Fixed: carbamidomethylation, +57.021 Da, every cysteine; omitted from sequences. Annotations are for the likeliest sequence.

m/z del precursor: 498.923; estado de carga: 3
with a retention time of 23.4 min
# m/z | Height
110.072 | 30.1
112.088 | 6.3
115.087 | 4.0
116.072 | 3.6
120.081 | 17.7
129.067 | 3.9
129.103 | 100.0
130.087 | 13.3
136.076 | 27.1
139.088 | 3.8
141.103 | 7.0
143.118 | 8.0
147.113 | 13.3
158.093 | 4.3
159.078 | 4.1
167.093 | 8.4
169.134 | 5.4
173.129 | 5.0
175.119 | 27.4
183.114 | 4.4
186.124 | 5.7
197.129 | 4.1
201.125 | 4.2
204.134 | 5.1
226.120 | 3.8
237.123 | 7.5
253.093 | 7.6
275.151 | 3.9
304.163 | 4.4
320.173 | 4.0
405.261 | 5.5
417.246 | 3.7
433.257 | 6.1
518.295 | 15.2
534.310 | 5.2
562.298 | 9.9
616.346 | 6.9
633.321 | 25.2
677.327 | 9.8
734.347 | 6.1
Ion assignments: 175.119: y1, 304.163: y2, 417.246: y3, 518.295: y4, 633.321: y5, 320.173: b2, 433.257: b3, 562.298: b4, 677.327: b5, 734.347: b6, 158.093: y1-17, 405.261: a3, 112.088: imm R-17, 136.076: imm Y
Putative peptide: RYLEN[+0.9840]GKDTLER (99%)
Modifications: deamidation on N5
Chemical formula: C63H103N19O23
Calculated monoisotopic mass: 1493.7474 Da
Explained intensity: 35%
Cleavages seen: 10 of 11
Stretches of unproven order: R1-Y2

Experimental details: Organism(s): Homo sapiens. Cryosections lysed in urea/ammonium bicarbonate, reduced, alkylated, trypsin digested; SCX microspin fractionation with KCl step elution (0–500 mM), C18 desalting; nano-LC C18 50 cm 3 h gradient, Q Exactive top10 DDA HCD. Sample conditions: material: lymph node metastasis tissue; clinical group: metastatic melanoma; extract: tryptic peptides, SCX fractionated; method: nano-LC C18, Q Exactive top10 DDA; fraction: SCX fraction 500 mM KCl. Frag. method: HCD.